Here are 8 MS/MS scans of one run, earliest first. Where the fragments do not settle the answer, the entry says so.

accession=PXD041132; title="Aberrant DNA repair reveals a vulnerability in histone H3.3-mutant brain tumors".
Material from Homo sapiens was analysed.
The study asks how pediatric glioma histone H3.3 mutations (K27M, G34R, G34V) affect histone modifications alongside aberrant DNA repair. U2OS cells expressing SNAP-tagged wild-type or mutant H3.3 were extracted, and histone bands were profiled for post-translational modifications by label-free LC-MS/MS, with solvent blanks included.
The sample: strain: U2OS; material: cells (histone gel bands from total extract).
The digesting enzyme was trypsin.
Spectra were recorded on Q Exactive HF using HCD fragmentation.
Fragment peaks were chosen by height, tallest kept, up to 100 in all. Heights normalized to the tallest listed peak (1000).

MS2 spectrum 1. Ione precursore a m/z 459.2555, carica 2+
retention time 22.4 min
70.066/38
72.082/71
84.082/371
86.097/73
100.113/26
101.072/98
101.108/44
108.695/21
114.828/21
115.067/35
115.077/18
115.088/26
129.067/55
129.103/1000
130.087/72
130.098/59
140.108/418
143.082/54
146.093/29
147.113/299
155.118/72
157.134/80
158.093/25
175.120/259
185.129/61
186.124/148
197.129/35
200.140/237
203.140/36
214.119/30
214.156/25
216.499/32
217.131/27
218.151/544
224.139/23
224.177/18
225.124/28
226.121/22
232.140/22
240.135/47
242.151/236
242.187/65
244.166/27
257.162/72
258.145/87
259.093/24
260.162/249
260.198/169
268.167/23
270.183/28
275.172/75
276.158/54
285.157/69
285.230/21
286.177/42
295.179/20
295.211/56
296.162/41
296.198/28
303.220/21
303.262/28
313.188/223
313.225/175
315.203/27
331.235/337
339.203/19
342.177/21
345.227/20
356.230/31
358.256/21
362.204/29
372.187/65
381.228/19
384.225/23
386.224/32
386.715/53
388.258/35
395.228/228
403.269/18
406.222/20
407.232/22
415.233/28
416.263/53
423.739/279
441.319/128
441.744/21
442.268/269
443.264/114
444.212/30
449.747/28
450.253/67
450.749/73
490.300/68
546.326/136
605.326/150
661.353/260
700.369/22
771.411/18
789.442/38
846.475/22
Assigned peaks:
129.103	y1-H2O
218.151	y2
84.082	imm. K-NH3
147.113	y1
423.739	y8²⁺
442.268	y4-NH3
661.353	y6
200.140	y2-H2O
395.228	y7²⁺
313.188	int(GK(+56.03)A)
546.326	y5
101.072	a2
450.749	precursor-NH3²⁺
130.087	y1-NH3
257.162	b3
450.253	precursor-H2O²⁺
372.187	b4
129.067	b2
386.715	y7-NH3²⁺
240.135	b3-NH3
101.108	imm. K
789.442	y7
386.224	y7-H2O²⁺
444.212	int(DSGK(+56.03))
846.475	y8
700.369	b7
342.177	b7-NH3²⁺
Match: AGKDSGK(+56.03)AK
Confidence: 45%
Other candidates: AGK(+56.03)DSGKAK [40%]; anything else [15%]
Measured neutral mass: 916.496 Da

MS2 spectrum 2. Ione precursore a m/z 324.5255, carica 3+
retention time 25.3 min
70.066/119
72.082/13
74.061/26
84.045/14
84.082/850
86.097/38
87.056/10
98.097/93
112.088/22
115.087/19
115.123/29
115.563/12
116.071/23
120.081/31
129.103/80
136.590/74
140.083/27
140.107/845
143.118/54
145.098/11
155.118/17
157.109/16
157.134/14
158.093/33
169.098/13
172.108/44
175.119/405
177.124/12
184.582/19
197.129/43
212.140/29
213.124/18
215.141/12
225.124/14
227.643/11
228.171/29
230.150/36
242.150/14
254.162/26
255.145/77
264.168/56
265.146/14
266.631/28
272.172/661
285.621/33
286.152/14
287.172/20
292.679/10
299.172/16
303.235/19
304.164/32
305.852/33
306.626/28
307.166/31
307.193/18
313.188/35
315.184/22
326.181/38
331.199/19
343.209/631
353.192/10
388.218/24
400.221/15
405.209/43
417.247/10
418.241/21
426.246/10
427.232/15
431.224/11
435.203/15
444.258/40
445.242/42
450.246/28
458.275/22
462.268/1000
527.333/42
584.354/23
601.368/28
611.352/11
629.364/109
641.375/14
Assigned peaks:
84.082	imm. K-NH3
343.209	b3
70.066	imm. P
629.364	y6
129.103	y1-H2O
172.108	b3²⁺
326.181	b3-NH3
313.188	y3-H2O
74.061	y1²⁺
388.218	y4
584.354	b5
315.184	y6²⁺
112.088	imm. R-NH3
331.199	y3
641.375	b6
72.082	imm. V
169.098	b2-H2O
611.352	y6-H2O
292.679	b5²⁺
Match: VSRGK(+56.03)GSPK
Confidence: 50%
Other candidates: VSRK(+56.03)GGSPK [15%]; anything else [35%]
Measured neutral mass: 970.555 Da

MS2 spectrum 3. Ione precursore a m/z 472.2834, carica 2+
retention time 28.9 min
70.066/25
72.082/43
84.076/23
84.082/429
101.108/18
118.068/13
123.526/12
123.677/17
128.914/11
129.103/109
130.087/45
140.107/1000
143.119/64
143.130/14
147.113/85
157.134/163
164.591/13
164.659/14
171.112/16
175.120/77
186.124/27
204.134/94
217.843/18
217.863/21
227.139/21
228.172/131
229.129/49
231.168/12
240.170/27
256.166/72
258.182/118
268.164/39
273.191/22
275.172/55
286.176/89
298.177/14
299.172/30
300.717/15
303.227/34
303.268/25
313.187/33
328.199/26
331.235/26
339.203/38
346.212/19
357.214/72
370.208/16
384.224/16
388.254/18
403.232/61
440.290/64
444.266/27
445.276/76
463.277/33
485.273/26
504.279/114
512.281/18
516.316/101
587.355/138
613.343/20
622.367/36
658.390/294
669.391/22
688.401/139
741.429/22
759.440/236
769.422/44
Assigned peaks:
84.082	imm. K-NH3
658.390	y6
587.355	y5
258.182	a2
129.103	y1-H2O
286.176	b2
147.113	y1
357.214	b3
275.172	y2
130.087	y1-NH3
268.164	b2-H2O
339.203	b3-H2O
463.277	precursor-H2O²⁺
313.187	int(AIQ)
328.199	y3-H2O
669.391	b6
227.139	b4-NH3²⁺
346.212	y3
101.108	imm. K
384.224	int(AIQA)
Match: TK(+56.03)AIQAQK
Confidence: 80%
Other candidates: K(+56.03)TAIQAQK [5%]
Measured neutral mass: 942.552 Da

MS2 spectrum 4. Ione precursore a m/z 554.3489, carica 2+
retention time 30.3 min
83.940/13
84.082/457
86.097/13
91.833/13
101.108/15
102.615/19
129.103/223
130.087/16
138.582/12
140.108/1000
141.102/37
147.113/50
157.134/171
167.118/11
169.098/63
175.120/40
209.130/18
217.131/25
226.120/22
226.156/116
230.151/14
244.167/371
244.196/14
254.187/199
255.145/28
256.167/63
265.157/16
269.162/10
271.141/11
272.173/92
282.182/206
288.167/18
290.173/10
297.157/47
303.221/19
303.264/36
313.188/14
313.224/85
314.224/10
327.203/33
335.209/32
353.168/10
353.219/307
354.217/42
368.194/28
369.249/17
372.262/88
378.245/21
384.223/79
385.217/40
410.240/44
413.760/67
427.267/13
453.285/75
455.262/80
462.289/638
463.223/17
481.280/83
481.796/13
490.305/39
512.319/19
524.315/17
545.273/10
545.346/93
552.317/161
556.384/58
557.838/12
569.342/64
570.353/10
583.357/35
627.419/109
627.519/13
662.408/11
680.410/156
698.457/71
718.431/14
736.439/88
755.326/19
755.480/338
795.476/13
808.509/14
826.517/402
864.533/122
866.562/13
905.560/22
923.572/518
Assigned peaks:
462.289	y9²⁺
923.572	y9
84.082	imm. K-NH3
826.517	y8
244.167	y2
755.480	y7
353.219	b3
129.103	y1-H2O
282.182	b2
254.187	a2
157.134	a1
552.317	b6
864.533	b8
226.156	y2-H2O
627.419	y5
545.346	precursor-H2O²⁺
736.439	b7
372.262	y3
313.224	int(K(+56.03)K)
481.280	b5
384.223	int(GAAK(+56.03))
453.285	a5
698.457	y6
413.760	y8²⁺
256.167	int(AK(+56.03))
169.098	int(PA)
556.384	y4
147.113	y1
297.157	int(PAGA)
410.240	b4
141.102	int(PA-CO)
327.203	int(AAK(+56.03))
335.209	b3-H2O
368.194	int(PAGAA)
226.120	int(PAG)
378.245	y7²⁺
265.157	b2-NH3
130.087	y1-NH3
101.108	imm. K
718.431	b7-H2O
271.141	int(AGAA)
Match: K(+56.03)PAGAAK(+56.03)KPK
Confidence: 70%
Other candidates: (+56.03)-KPAGAAK(+56.03)KPK [15%]
Measured neutral mass: 1106.683 Da

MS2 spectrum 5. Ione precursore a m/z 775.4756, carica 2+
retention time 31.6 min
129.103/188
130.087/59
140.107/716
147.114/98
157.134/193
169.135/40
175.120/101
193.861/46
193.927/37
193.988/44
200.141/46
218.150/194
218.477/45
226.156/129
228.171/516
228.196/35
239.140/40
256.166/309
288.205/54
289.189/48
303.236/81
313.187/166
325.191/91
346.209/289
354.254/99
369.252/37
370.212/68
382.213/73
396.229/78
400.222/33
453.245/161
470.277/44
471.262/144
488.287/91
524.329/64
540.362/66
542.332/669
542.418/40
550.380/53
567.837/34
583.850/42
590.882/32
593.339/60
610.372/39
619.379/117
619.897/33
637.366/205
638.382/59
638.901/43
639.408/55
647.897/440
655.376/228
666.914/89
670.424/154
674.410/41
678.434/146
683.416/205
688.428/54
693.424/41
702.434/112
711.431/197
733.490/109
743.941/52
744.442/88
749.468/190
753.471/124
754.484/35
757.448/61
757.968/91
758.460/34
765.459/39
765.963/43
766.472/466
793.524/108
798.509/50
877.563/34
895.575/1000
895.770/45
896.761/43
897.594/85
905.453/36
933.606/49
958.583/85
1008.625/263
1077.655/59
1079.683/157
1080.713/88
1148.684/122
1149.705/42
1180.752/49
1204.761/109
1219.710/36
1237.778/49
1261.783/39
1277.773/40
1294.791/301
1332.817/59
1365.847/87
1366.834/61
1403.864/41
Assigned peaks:
895.575	y9
542.332	y6
228.171	a2
766.472	precursor-H2O²⁺
647.897	y13²⁺
256.166	b2
1294.791	y13
346.209	y4
1008.625	b9
655.376	b6
637.366	b6-H2O
683.416	y14²⁺
218.150	y2
157.134	a1
129.103	y1-H2O
313.187	b3
453.245	b5-H2O
1079.683	y10
670.424	y7
471.262	b5
226.156	int(PK)
619.379	y12²⁺
702.434	b14²⁺
1204.761	b11
354.254	int(PKK)
147.114	y1
325.191	int(PVGA)
666.914	b13²⁺
1365.847	y14
396.229	int(PVGAA)
370.212	b4
540.362	y10²⁺
130.087	y1-NH3
1332.817	b13
639.408	y13-H2O²⁺ isotope
798.509	y8
1237.778	y12
1180.752	y11
289.189	y3
200.141	y2-H2O
638.901	y13-H2O²⁺
674.410	y14-H2O²⁺
693.424	b14-H2O²⁺
1403.864	b14
239.140	b2-NH3
1277.773	y13-NH3
610.372	y12-H2O²⁺
1261.783	b12
400.222	int(GGTK(+56.03))
590.882	y11²⁺
Match: K(+56.03)AGGTK(+56.03)PKKPVGAAK
Confidence: 90%
Other candidates: none in contention
Mass error: +1.0 ppm | From protein: Histone H1.2 (H1-2, P16403) | Measured neutral mass: 1548.937 Da | Order not shown by the fragments: P10-V11

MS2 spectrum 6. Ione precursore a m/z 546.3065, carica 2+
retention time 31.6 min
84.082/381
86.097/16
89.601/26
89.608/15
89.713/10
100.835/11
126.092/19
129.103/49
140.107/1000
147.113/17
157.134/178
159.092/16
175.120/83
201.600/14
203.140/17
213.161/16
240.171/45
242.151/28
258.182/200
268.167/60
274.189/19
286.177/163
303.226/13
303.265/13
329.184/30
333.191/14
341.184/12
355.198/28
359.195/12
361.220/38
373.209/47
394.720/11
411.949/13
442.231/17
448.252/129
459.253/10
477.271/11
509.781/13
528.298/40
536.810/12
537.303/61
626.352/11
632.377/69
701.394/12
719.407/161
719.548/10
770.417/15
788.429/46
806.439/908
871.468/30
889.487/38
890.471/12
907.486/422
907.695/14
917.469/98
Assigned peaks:
806.439	y7
907.486	y8
258.182	a2
157.134	a1
286.177	b2
719.407	y6
448.252	y4
175.120	y1
632.377	y5
537.303	precursor-H2O²⁺
268.167	b2-H2O
373.209	b3
788.429	y7-H2O
361.220	y3
355.198	b3-H2O
274.189	y2
442.231	b4-H2O
341.184	int(SSK(+56.03)-H2O)
359.195	int(SSK(+56.03))
701.394	y6-H2O
626.352	b5-H2O
394.720	y7-H2O²⁺
459.253	b8²⁺
Match: K(+56.03)TSSK(+56.03)SSVR
Confidence: 90%
Other candidates: none in contention
Mass error: +0.2 ppm | From protein: Plectin (PLEC, Q15149) | Measured neutral mass: 1090.598 Da | Order not shown by the fragments: none

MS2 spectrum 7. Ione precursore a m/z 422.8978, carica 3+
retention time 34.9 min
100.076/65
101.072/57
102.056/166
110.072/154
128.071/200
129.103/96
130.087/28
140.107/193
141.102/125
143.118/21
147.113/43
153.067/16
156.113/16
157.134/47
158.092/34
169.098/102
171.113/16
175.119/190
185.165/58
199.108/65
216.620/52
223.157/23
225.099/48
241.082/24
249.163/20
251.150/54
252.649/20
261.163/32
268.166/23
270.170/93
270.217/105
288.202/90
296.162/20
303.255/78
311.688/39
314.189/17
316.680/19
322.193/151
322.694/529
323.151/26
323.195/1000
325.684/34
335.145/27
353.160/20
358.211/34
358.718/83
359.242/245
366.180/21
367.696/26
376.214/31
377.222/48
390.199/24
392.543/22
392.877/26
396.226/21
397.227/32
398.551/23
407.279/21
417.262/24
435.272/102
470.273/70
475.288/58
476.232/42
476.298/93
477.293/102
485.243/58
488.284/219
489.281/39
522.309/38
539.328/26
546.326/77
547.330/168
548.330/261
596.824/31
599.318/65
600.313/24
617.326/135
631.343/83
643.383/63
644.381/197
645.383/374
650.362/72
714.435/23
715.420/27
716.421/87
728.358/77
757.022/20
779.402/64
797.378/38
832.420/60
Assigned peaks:
359.242	y3
488.284	y4
175.119	y1
102.056	imm. E
110.072	imm. H
617.326	y5
270.217	a2
435.272	b3
288.202	y2
728.358	y6-NH3
650.362	b5
470.273	y4-H2O
599.318	y5-H2O
779.402	b6
832.420	y7
485.243	y8²⁺
101.072	imm. Q
157.134	a1
476.232	y8-H2O²⁺
522.309	b4
325.684	b5²⁺
158.092	y1-NH3
335.145	int(HSQ-H2O)
417.262	b3-H2O
407.279	a3
252.649	b4-H2O²⁺
353.160	int(HSQ)
316.680	b5-H2O²⁺
Match: K(+56.03)IHSQEEALR
Confidence: 90%
Other candidates: none in contention
Mass error: -1.0 ppm | From protein: Pyridoxal kinase (PDXK, O00764) | Measured neutral mass: 1265.672 Da | Order not shown by the fragments: K1-I2

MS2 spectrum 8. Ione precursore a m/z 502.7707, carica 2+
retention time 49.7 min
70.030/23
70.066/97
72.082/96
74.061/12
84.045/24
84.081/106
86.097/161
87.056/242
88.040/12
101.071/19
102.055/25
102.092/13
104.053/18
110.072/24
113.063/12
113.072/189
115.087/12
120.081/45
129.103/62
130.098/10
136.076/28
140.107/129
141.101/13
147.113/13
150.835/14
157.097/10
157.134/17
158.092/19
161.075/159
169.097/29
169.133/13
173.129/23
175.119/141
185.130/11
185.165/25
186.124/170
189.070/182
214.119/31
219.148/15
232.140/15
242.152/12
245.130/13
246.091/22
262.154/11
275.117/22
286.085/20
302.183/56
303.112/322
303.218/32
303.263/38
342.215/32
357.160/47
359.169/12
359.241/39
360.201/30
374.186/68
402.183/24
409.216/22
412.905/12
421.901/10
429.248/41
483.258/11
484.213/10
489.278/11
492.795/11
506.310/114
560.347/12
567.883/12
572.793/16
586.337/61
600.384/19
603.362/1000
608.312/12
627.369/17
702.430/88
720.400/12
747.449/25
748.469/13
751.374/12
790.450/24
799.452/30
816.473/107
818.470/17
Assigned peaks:
603.362	y4
303.112	b3
87.056	imm. N
189.070	b2
186.124	int(NV-CO)
161.075	a2
175.119	y1
506.310	y3
816.473	y6
70.066	imm. P
72.082	imm. V
702.430	y5
374.186	a4
586.337	y4-NH3
302.183	y4²⁺
120.081	imm. F
429.248	int(PFK(+56.03))
359.241	y2
342.215	y2-NH3
214.119	int(NV)
799.452	y6-NH3
402.183	b4
275.117	a3
246.091	int(MN)
286.085	b3-NH3
158.092	y1-NH3
104.053	imm. M
245.130	int(PF)
489.278	y3-NH3
Match: GMNVPFK(+56.03)R
Confidence: 90%
Other candidates: none in contention
Mass error: -0.5 ppm | From protein: Ragulator complex protein LAMTOR4 (LAMTOR4, Q0VGL1) | Measured neutral mass: 1003.527 Da | Order not shown by the fragments: G1-M2